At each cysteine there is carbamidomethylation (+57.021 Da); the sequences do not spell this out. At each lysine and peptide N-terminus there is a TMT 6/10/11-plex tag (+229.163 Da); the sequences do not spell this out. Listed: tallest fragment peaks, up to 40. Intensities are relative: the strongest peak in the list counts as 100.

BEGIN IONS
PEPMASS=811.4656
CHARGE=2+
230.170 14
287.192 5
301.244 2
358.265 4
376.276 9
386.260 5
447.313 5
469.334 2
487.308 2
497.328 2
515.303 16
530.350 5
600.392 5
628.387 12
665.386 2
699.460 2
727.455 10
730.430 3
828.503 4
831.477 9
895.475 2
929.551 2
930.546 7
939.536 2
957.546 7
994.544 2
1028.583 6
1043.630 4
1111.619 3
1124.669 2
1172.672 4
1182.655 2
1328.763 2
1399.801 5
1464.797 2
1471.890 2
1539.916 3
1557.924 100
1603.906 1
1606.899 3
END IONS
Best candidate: GVEIVTEAM[+15.9949]AK, 0.99
Mods: oxidation on M9
Theoretical neutral mass: 1620.9162 Da
Precursor error: +0.3 ppm
Intensity explained: 55%
Bonds covered: 10 of 10
Stretches of unproven order: none
Peak assignments:
* 376.276 = y1
* 447.313 = y2
* 665.386 = y4
* 895.475 = y6
* 994.544 = y7
* 287.192 = b1
* 386.260 = b2
* 515.303 = b3
* 628.387 = b4
* 727.455 = b5
* 828.503 = b6
* 957.546 = b7
* 1028.583 = b8
* 530.350 = y3-CH4SO
* 730.430 = y5-CH4SO
* 831.477 = y6-CH4SO
* 930.546 = y7-CH4SO
* 1043.630 = y8-CH4SO
* 1172.672 = y9-CH4SO
* 939.536 = b7-H2O
* 1111.619 = b9-CH4SO
* 1182.655 = b10-CH4SO
* 358.265 = a2
* 487.308 = a3
* 600.392 = a4
* 699.460 = a5
* 929.551 = a7
* 230.170 = whole tag

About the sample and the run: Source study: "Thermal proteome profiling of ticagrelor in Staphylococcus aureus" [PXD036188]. The specimen is from Staphylococcus aureus. Digest: trypsin. For these measurements the instrument was Q Exactive.